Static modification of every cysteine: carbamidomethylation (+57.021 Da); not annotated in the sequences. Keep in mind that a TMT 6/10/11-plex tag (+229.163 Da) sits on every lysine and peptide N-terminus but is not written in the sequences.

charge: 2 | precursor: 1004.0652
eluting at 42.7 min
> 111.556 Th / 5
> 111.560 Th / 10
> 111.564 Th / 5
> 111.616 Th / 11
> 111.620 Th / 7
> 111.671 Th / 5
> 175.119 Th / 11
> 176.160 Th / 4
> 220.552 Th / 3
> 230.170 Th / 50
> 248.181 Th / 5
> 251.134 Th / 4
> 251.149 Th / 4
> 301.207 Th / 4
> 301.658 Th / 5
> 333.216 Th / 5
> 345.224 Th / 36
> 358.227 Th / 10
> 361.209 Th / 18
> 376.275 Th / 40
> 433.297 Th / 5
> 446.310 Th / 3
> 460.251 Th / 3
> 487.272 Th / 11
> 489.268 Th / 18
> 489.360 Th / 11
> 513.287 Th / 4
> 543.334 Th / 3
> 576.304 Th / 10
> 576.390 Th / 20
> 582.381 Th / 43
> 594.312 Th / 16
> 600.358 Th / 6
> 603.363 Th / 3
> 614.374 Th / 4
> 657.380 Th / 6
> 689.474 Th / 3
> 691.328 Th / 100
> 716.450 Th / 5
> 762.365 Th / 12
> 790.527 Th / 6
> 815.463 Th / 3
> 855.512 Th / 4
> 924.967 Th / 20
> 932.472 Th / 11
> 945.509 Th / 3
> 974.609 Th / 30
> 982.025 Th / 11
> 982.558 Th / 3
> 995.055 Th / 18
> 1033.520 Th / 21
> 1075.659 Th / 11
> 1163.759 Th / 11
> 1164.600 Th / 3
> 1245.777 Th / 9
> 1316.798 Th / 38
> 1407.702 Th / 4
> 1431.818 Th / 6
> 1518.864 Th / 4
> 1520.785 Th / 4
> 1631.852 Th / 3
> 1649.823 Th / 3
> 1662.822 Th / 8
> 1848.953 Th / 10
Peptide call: MQSN(+0.98)AGLTPSTLSLK
Probability correct: 0.99
Modified residues: deamidation on N4
Chemical formula: C81[13C]8H153N19[15N]2O28S
Theoretical neutral mass: 2006.1124 Da
Backbone bonds with an ion: 12 of 14
Species: Oceanidesulfovibrio marinus
Marked peaks:
691.328 → b4
230.170 → whole tag
376.275 → y1
1316.798 → y11
974.609 → y7
1033.520 → b8
576.390 → y3
995.055 → prec-H2O(2+)
361.209 → b1
489.268 → b2
762.365 → b5
489.360 → y2
932.472 → b7
1075.659 → y8
576.304 → b3
1431.818 → y12
790.527 → y5
333.216 → a1
614.374 → y10-H2O(2+)
1518.864 → y13
689.474 → y4
1631.852 → b14

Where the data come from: Source species: Oceanidesulfovibrio marinus. The sample: run type: fraction series; strain: CS1; material: cells. The peptides come from proteins digested with trypsin. These are HCD spectra acquired on Q Exactive Plus.